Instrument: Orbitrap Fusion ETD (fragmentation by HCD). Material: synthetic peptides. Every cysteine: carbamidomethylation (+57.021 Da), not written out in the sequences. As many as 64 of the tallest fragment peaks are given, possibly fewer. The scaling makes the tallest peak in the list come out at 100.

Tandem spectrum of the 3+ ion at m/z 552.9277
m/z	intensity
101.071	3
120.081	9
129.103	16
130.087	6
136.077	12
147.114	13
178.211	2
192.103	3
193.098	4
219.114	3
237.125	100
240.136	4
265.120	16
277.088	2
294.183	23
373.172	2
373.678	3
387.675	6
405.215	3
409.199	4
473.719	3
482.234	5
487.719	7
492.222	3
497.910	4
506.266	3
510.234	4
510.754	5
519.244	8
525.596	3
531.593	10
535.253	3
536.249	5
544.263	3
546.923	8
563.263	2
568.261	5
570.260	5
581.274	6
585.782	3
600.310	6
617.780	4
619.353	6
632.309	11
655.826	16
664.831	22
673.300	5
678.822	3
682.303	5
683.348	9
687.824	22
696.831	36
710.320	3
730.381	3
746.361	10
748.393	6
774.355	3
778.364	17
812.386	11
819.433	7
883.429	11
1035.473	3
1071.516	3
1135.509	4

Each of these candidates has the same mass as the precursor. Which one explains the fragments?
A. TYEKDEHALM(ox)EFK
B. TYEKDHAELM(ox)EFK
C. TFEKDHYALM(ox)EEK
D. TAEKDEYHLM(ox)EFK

B (TYEKDHAELM(ox)EFK).

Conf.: 99%
Peak identities:
237.125 a2
696.831 y11 2+
294.183 y2
687.824 y11-H2O 2+
664.831 y11-CH4SO 2+
778.364 y12 2+
129.103 y1-H2O
265.120 b2
147.114 y1
136.077 imm Y
812.386 y6
883.429 y7
632.309 y10 2+
531.593 precursor-CH4SO 3+
746.361 a6
683.348 y5
120.081 imm F
519.244 y12 3+
546.923 precursor-H2O 3+
819.433 y7-CH4SO
487.719 b8 2+
387.675 b6 2+
748.393 y6-CH4SO
600.310 y10-CH4SO 2+
130.087 y1-NH3
619.353 y5-CH4SO
568.261 y9 2+
510.754 y8 2+
682.303 b11 2+
673.300 b11-H2O 2+
570.260 y4
617.780 b10 2+
510.234 internal EKDH
1135.509 y9
1071.516 y9-CH4SO
544.263 b9 2+
535.253 b9-H2O 2+
506.266 y4-CH4SO
405.215 y3-H2O
774.355 b6
277.088 internal M(ox)E
373.172 internal EKD